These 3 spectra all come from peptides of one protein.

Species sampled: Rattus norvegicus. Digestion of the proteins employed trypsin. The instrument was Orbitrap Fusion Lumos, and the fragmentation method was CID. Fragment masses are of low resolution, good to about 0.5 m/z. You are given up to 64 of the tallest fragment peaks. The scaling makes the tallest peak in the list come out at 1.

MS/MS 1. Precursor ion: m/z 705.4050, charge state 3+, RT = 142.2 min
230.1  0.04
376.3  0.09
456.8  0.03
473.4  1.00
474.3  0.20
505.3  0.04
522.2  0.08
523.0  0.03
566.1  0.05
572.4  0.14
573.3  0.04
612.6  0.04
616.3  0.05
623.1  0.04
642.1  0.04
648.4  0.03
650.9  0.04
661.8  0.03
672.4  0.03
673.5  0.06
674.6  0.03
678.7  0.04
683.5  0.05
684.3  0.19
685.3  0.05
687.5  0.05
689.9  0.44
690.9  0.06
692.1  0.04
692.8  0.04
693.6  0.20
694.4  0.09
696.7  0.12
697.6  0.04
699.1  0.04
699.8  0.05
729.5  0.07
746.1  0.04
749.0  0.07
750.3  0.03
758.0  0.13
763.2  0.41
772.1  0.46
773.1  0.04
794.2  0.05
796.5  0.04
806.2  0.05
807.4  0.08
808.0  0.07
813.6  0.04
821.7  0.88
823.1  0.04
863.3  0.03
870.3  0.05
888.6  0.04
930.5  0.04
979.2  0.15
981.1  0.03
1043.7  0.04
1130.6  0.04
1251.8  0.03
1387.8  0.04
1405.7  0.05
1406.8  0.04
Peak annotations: y2 473.4 | b13++ 821.7 | b12++ 772.1 | b12-H2O++ 763.2 | y11++ 693.6 | y2 isotope 474.3 | y11-H2O++ 684.3 | y3 572.4 | y1 376.3 | b4 729.5 | b8++ 566.1 | b3 616.3 | b11 1405.7 | y3 isotope 573.3 | y5 796.5 | b6 930.5 | b8 1130.6 | b11 isotope 1406.8 | b7 1043.7
ID: (+229.16)-C(+57.02)ILLSNLSSTSHVPK(+229.16), probability 99%

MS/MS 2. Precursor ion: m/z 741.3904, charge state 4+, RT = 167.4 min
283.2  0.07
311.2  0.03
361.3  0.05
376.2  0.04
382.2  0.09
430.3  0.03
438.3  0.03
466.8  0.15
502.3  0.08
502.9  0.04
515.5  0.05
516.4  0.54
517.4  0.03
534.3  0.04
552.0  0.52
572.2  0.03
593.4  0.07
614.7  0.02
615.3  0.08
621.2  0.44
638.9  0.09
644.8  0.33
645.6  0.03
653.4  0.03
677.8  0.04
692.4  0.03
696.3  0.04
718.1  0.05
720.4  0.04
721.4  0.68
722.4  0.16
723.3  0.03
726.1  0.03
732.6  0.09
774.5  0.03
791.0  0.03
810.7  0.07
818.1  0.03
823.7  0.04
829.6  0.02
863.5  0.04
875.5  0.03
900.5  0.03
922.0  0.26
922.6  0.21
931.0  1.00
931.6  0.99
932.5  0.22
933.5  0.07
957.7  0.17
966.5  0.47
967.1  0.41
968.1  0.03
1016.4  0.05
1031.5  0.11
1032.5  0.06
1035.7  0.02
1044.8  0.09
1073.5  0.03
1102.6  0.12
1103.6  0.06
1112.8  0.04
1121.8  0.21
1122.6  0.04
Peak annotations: y15++ 931.0 | b4 721.4 | b9++ 552.0 | y16++ 966.5 | y15+++ 621.2 | y16+++ 644.8 | y15-H2O++ 922.0 | y20++ 1121.8 | y16-H2O++ 957.7 | b4 isotope 722.4 | b7++ 466.8 | b9 1102.6 | b8 1031.5 | y16-H2O+++ 638.9 | y18++ 1044.8 | b3 593.4 | b8 isotope 1032.5 | b9 isotope 1103.6 | y3 534.3 | y1 376.2 | b2 430.3 | y5 692.4 | y13++ 818.1 | b6 875.5 | y12++ 774.5 | y7 900.5
ID: (+229.16)-SLYQPGGVAPESLEYIEAHGTGTK(+229.16), probability 99%

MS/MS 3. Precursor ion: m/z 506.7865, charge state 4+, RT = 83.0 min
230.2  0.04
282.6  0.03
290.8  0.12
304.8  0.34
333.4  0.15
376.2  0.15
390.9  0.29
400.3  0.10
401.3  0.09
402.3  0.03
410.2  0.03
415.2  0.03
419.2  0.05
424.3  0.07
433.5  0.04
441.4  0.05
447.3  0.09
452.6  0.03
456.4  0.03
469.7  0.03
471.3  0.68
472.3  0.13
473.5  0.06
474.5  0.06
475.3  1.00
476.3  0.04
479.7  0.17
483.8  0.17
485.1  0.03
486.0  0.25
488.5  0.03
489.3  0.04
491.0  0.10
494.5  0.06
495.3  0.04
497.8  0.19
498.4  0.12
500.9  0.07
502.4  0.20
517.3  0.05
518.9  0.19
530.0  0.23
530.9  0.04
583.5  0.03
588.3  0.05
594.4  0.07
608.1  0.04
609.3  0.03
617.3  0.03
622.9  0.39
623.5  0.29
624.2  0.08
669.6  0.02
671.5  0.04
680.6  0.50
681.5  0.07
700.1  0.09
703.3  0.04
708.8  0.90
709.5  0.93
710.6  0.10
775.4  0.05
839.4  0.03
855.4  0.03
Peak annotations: y2 475.3 | y11++ 708.8 | b3 471.3 | y10++ 680.6 | y9++ 622.9 | b4++ 304.8 | b6++ or y8-H2O+++ 390.9 | y7++ 530.0 | prec-H2O++++ 502.4 | b12+++ 479.7 | b8++ 483.8 | y1 376.2 | b5++ 333.4 | b3 isotope 472.3 | b2 400.3 | y8++ 594.4 | b7++ 419.2 | y3 588.3 | b13++ 775.4 | y2 isotope 476.3 | y4 703.3 | b10++ 583.5
ID: (+229.16)-AVAHGDGEAQRDLVK(+229.16), probability 99%

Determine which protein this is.
Fatty acid synthase (Fasn, P12785).